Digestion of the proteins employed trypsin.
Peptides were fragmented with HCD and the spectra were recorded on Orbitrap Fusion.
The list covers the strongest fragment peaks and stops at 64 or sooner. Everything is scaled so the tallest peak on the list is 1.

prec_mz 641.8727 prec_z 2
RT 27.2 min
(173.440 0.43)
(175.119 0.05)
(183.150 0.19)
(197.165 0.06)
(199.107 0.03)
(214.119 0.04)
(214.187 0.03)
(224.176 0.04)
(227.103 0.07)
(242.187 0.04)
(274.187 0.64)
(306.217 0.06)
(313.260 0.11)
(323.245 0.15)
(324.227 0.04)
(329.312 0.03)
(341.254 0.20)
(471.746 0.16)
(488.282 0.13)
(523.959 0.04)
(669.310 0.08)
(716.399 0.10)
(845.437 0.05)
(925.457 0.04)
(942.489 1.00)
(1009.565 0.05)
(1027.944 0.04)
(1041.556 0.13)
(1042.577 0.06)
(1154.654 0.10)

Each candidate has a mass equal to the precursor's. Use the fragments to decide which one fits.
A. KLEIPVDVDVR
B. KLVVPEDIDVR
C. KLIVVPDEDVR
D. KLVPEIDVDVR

D, namely KLVPEIDVDVR.

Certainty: 99%
Assignments:
- y1, 175.119
- internal PE-CO, 199.107
- b2-H2O, 224.176
- internal PE, 227.103
- b2, 242.187
- y2, 274.187
- a3, 313.260
- b3-H2O, 323.245
- b3-NH3, 324.227
- b3, 341.254
- y8++, 471.746
- y4, 488.282
- internal PEIDVD, 669.310
- y6, 716.399
- y7, 845.437
- y8-NH3, 925.457
- y8, 942.489
- b9, 1009.565
- y9, 1041.556
- y10, 1154.654